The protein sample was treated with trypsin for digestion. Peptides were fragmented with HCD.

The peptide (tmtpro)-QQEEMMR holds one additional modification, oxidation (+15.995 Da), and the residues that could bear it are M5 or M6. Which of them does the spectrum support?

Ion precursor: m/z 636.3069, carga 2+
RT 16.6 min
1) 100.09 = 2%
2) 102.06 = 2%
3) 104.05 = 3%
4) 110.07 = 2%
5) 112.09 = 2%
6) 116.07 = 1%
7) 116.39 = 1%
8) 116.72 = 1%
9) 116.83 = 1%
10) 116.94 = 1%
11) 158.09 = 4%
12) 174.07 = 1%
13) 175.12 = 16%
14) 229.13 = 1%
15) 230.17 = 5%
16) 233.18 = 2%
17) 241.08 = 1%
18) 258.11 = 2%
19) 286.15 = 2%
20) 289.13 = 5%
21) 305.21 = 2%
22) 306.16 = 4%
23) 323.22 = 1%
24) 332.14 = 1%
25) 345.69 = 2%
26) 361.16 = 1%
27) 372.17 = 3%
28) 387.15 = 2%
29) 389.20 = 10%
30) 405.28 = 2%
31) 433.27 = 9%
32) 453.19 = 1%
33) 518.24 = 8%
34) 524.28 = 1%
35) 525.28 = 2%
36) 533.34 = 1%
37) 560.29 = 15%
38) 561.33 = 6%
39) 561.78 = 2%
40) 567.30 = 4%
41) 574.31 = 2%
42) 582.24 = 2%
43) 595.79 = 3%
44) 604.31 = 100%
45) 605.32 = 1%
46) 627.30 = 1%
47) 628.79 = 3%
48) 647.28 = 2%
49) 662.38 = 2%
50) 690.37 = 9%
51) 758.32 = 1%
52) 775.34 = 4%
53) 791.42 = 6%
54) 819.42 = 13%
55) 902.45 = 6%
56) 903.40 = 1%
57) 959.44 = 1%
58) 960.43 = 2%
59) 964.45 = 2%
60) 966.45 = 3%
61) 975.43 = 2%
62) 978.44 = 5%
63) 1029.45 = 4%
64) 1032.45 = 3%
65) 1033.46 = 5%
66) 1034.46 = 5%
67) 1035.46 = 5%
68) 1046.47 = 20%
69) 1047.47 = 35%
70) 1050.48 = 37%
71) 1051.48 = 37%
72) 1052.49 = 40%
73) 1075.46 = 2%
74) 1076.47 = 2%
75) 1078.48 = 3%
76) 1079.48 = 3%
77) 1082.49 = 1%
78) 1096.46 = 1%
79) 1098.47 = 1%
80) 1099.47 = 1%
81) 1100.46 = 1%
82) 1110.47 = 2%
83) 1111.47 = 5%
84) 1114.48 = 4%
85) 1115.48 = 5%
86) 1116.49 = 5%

The site is M5, and the peptide is written (tmtpro)-QQEEM(ox)MR. The site that agrees with y2 at 306.16 and b5 at 966.45 is M5 and not M6.

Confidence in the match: very strong
Peak identities: 604.31 = precursor-64^2 | 175.12 = y1 | 819.42 = b4 | 389.20 = y3-64 | 433.27 = b1 | 690.37 = b3 | 518.24 = y4-64 | 791.42 = a4 | 561.33 = b2 | 902.45 = b5-64 | 289.13 = y2-17 | 158.09 = y1-17 | 306.16 = y2 | 775.34 = y6-64 | 1079.48 = b6-18 | 966.45 = b5 | 104.05 = imm(M) | 102.06 = imm(E) | 305.21 = tag ion | 112.09 = imm(R-17) | 662.38 = a3 | 405.28 = a1 | 647.28 = y5-64 | 582.24 = y4 | 453.19 = y3 | 627.30 = precursor-18^2 | 533.34 = a2